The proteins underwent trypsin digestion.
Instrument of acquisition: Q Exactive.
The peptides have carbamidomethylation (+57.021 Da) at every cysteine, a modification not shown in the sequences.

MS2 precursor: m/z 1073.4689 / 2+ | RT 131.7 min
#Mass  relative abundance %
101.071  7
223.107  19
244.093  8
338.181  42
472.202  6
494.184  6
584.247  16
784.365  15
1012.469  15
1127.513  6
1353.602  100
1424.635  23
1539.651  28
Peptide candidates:
1. SYQDLDAPEDEVTVMDYR (confident)
Modifications: none
Elemental formula: C91H136N22O36S
Intensity explained: 100%
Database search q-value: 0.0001
Neutral mass: 2144.923 Da
Order not fixed by the main ion series: S1-D4, P8-E9, E11-V12, T13-V14, M15-D16, Y17-R18
Marked peaks:
y2: 338.181
y4: 584.247
y6: 784.365
y8: 1012.469
y9: 1127.513
y11: 1353.602
y12: 1424.635
y13: 1539.651
b4: 494.184
a2: 223.107
internal QD: 244.093
internal QDLD: 472.202
Imm-Q: 101.071